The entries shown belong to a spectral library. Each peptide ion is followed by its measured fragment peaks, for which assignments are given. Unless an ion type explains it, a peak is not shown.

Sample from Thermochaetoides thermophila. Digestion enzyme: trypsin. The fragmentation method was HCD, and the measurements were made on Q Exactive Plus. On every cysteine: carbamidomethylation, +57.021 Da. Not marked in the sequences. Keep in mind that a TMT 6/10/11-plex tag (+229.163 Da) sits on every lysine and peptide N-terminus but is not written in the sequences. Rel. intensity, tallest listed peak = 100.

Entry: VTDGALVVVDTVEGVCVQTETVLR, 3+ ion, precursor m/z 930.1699
175.118	14	y1
288.202	14	y2
488.316	16	y4
617.362	13	y5
673.371	38	b5
718.408	16	y6
786.451	100	b6
846.463	25	y7
885.525	85	b7
945.532	25	y8
984.590	69	b8
1105.556	62	y9
1198.675	16	b10
1204.631	21	y10
1261.651	61	y11
1390.695	43	y12
Confidence: high, 99%

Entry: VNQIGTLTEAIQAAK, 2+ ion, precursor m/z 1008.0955
230.169	100	whole tag
301.242	25	a1
329.237	40	b1
376.274	67	y1
443.280	24	b2
447.311	36	y2
518.348	38	y3
543.343	24	a3
571.337	68	b3
646.407	46	y4
656.428	21	a4
684.422	58	b4
741.446	25	b5
759.492	20	y5
814.499	9	a6
830.528	31	y6
842.492	26	b6
955.574	28	b7
959.570	19	y7
999.090	37	parent-H2O++
999.587	79	parent-NH3++
1056.624	15	b8
1060.618	32	y8
1173.702	16	y9
1185.659	26	b9
1256.702	31	b10
1274.745	9	y10
1331.770	64	y11
1369.782	27	b11
1444.853	16	y12
1497.843	15	b12
1568.881	9	b13
1569.884	12	b13 iso1
1686.957	8	y14
Confidence: high, 99%